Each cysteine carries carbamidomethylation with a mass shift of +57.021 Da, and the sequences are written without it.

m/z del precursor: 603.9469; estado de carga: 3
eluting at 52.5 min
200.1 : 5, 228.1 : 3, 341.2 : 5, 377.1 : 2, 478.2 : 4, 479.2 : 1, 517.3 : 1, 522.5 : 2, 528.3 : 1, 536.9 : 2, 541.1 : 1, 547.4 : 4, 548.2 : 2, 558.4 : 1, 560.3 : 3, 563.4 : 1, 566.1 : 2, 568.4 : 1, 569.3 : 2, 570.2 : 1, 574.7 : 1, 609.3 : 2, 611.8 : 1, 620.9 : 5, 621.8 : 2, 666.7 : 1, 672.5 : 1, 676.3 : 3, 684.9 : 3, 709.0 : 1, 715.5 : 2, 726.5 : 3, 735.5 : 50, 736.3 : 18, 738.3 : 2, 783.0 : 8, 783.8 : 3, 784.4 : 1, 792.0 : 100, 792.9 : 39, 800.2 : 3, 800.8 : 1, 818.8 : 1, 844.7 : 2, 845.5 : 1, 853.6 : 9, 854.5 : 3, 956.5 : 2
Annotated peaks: a2 (200.1) | b2 (228.1) | b3 (341.2) | y4 (478.2) | y4 isotope (479.2) | y9++ (547.4) | y14+++ (566.1) | y10++ (620.9) | y11++ (684.9) | y12++ (735.5) | y6 (738.3) | y13-H2O++ (783.0) | y13++ (792.0)
Match: NLLTQFHSMEMTSDR
Confidence: 99%
Close rivals: none
Mods: none
Mass error: +0.2 ppm
Matched intensity: 62%
Bond coverage: 8 of 14
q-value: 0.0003
Order not shown by the fragments: H7-M9, E10-M11, T12-R15

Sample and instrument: The biological material was derived from Trypanosoma cruzi Dm28c. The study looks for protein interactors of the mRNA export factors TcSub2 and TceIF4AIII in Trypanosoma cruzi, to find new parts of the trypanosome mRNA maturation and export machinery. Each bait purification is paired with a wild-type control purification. Sample conditions: strain: Dm28c; treatment: pull-down bait TcSub2. Digestion protease: trypsin. The instrument used was LTQ Orbitrap XL ETD. The fragment scans are low resolution (about ±0.5 m/z).